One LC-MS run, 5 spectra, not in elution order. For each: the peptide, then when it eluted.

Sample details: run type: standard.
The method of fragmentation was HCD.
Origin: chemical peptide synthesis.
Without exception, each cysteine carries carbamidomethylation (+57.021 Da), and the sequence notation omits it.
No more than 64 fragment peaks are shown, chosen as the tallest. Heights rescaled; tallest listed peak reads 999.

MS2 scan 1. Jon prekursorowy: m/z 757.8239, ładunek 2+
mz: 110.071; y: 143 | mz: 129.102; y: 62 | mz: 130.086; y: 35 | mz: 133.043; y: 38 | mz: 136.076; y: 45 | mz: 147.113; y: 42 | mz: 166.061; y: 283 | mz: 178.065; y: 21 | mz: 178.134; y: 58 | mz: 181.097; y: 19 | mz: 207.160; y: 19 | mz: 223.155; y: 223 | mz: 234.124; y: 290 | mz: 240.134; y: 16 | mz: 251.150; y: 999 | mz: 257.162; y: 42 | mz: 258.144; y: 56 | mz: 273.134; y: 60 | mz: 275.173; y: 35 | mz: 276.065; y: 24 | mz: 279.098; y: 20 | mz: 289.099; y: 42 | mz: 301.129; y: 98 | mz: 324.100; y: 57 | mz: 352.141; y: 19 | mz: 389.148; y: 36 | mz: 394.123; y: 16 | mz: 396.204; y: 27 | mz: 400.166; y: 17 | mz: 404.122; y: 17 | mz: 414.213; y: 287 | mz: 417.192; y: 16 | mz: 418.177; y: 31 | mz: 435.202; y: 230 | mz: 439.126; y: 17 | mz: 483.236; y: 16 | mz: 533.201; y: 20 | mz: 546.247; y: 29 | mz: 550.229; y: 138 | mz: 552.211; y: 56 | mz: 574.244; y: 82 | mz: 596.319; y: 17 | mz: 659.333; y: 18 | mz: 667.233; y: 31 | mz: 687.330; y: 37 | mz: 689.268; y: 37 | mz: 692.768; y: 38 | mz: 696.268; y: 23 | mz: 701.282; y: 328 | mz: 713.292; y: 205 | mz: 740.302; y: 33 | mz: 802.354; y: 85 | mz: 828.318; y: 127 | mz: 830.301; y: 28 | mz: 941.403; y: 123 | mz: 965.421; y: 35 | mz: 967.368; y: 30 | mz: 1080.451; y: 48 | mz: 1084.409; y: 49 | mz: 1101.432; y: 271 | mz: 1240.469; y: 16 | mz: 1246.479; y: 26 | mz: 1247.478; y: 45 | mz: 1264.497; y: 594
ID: LHYCLDYDCQK (secure, 99%)
What each peak is: 147.11 y1 | 275.17 y2 | 435.20 y3 | 550.23 y4 | 713.29 y5 | 828.32 y6 | 941.40 y7 | 1101.43 y8 | 1264.50 y9 | 701.28 y10 2+ | 251.15 b2 | 414.21 b3 | 574.24 b4 | 687.33 b5 | 802.35 b6 | 965.42 b7 | 1080.45 b8 | 1240.47 b9 | 129.10 y1-H2O | 130.09 y1-NH3 | 257.16 y2-H2O | 258.14 y2-NH3 | 417.19 y3-H2O | 418.18 y3-NH3 | 533.20 y4-NH3 | 696.27 y5-NH3 | 1084.41 y8-NH3 | 1246.48 y9-H2O | 1247.48 y9-NH3 | 692.77 y10-NH3 2+ | 396.20 b3-H2O | 223.16 a2 | 546.25 a4 | 659.33 a5 | 273.13 HY-CO internal | 276.07 DC internal | 279.10 DY internal | 289.10 CQ internal | 301.13 HY internal | 324.10 YC internal | 389.15 CLD internal | 394.12 DYD internal | 404.12 DCQ internal | 439.13 YDC internal | 552.21 YCLD internal | 110.07 imm. H | 133.04 imm. C(cam) | 136.08 imm. Y
Retention time: 27.7 min

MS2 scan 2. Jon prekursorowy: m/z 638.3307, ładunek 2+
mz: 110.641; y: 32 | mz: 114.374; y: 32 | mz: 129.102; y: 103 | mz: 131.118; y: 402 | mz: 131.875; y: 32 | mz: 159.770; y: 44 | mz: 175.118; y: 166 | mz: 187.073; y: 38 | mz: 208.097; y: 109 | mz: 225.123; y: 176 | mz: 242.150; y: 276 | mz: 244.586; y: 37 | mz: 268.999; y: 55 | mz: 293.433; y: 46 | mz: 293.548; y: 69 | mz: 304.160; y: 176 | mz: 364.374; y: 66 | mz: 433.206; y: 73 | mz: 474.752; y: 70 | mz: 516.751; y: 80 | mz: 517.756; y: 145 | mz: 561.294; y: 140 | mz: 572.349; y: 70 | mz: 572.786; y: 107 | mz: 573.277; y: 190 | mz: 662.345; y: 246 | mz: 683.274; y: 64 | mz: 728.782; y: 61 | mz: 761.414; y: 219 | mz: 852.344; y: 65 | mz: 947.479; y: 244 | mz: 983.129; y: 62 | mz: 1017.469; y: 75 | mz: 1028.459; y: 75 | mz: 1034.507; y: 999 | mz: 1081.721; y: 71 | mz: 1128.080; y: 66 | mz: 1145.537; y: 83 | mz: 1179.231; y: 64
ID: LQSGEVTKEER (secure, 99%)
What each peak is: 175.12 y1 | 304.16 y2 | 433.21 y3 | 561.29 y4 | 662.35 y5 | 761.41 y6 | 947.48 y8 | 1034.51 y9 | 517.76 y9 2+ | 242.15 b2 | 1145.54 y10-NH3 | 572.79 y10-H2O 2+ | 573.28 y10-NH3 2+ | 225.12 b2-NH3 | 187.07 GE internal
Retention time: 14.0 min

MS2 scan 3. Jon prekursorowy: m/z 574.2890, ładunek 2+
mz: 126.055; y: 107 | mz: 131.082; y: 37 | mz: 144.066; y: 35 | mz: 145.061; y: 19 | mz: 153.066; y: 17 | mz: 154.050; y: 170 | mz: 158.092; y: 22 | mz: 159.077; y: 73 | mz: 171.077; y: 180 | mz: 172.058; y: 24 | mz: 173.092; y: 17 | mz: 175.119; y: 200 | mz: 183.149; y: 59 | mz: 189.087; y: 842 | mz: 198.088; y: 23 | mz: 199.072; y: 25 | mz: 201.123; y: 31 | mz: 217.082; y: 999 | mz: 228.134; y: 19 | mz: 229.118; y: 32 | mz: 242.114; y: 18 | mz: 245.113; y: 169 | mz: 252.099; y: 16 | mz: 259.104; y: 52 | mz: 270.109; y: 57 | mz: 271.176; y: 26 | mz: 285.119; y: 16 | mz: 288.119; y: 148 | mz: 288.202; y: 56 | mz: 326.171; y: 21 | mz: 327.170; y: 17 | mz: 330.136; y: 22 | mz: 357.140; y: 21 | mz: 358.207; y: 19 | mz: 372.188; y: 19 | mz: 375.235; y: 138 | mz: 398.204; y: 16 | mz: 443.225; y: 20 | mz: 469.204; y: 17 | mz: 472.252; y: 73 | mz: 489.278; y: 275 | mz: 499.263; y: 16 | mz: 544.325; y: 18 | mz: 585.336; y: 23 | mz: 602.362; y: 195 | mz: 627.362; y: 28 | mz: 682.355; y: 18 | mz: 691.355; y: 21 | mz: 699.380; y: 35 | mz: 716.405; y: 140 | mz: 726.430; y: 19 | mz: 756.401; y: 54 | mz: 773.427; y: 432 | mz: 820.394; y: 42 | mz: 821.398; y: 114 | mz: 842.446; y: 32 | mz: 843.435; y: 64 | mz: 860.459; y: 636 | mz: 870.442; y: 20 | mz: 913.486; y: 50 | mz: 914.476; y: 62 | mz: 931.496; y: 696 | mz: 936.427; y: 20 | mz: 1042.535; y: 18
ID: SEASGNLNSLR (secure, 99%)
What each peak is: 175.12 y1 | 288.20 y2 | 375.24 y3 | 489.28 y4 | 602.36 y5 | 716.41 y6 | 773.43 y7 | 860.46 y8 | 931.50 y9 | 217.08 b2 | 288.12 b3 | 158.09 y1-NH3 | 271.18 y2-NH3 | 358.21 y3-NH3 | 472.25 y4-NH3 | 585.34 y5-NH3 | 699.38 y6-NH3 | 756.40 y7-NH3 | 842.45 y8-H2O | 843.44 y8-NH3 | 913.49 y9-H2O | 914.48 y9-NH3 | 1042.54 y10-H2O | 199.07 b2-H2O | 270.11 b3-H2O | 357.14 b4-H2O | 189.09 a2 | 131.08 AS-CO internal | 145.06 SG internal | 159.08 AS internal | 201.12 SL internal | 228.13 NL internal | 259.10 SGN internal | 372.19 SGNL internal
Retention time: 23.0 min

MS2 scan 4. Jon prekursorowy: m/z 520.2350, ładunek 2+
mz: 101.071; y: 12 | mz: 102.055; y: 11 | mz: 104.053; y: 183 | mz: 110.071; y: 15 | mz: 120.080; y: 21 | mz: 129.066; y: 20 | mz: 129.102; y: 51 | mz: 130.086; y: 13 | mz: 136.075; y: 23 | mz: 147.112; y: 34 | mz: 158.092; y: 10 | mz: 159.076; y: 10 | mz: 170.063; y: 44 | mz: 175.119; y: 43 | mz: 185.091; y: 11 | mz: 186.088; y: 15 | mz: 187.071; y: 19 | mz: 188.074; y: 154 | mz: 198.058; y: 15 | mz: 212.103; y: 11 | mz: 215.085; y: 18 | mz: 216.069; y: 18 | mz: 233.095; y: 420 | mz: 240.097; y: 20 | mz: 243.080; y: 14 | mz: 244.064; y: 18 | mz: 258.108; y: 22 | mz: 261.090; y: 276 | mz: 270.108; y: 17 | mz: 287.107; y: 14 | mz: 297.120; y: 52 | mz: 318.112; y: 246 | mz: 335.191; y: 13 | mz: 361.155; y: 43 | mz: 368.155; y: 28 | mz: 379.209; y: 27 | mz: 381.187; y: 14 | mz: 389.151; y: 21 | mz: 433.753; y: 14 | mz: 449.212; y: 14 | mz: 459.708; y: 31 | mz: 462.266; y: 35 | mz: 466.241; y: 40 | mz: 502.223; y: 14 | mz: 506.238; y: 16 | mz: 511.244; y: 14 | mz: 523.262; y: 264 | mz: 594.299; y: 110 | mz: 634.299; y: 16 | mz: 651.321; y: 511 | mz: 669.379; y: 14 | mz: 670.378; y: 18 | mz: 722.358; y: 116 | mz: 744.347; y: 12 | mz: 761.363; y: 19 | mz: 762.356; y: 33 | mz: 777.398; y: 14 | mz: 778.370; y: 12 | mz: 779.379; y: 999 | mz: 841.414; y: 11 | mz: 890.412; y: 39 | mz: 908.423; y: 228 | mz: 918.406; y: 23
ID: MEGAGAGSGFR (secure, 99%)
What each peak is: 175.12 y1 | 379.21 y3 | 466.24 y4 | 523.26 y5 | 594.30 y6 | 651.32 y7 | 722.36 y8 | 779.38 y9 | 908.42 y10 | 261.09 b2 | 318.11 b3 | 389.15 b4 | 158.09 y1-NH3 | 449.21 y4-NH3 | 506.24 y5-NH3 | 634.30 y7-NH3 | 761.36 y9-H2O | 762.36 y9-NH3 | 381.19 y9-H2O 2+ | 890.41 y10-H2O | 243.08 b2-H2O | 233.10 a2 | 361.16 a4 | 101.07 GA-CO internal | 129.07 GA internal | 159.08 EG-CO internal | 186.09 GAG internal | 187.07 EG internal | 240.10 EGA-H2O internal | 258.11 EGA internal | 102.06 imm. E | 104.05 imm. M | 120.08 imm. F
Retention time: 20.5 min

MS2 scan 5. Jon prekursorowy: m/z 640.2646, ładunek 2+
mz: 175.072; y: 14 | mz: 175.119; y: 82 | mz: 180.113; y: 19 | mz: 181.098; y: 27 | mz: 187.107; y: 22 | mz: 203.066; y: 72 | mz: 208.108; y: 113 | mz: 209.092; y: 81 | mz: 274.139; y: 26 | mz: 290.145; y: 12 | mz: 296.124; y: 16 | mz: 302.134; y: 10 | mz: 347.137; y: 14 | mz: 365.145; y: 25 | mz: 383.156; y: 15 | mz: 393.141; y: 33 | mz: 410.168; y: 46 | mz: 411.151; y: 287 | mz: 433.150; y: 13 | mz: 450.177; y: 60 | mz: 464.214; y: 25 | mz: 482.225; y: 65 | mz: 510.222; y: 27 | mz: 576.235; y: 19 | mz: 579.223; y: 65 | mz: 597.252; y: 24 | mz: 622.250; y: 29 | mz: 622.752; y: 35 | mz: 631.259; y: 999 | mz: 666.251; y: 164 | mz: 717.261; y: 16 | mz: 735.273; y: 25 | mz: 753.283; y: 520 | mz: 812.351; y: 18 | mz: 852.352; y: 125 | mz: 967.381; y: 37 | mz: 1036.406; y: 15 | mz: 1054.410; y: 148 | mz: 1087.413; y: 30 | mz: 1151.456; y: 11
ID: QPSDVSSECDR (secure, 99%)
What each peak is: 175.12 y1 | 290.15 y2 | 450.18 y3 | 579.22 y4 | 666.25 y5 | 753.28 y6 | 852.35 y7 | 967.38 y8 | 1054.41 y9 | 1151.46 y10 | 576.24 y10 2+ | 433.15 y3-NH3 | 735.27 y6-H2O | 1036.41 y9-H2O | 208.11 b2-H2O | 209.09 b2-NH3 | 296.12 b3-NH3 | 410.17 b4-H2O | 411.15 b4-NH3 | 510.22 b5-NH3 | 597.25 b6-NH3 | 631.26 precursor-H2O 2+ | 175.07 SS internal | 187.11 VS internal | 203.07 SD internal | 274.14 VSS internal | 302.13 SDV internal
Retention time: 12.6 min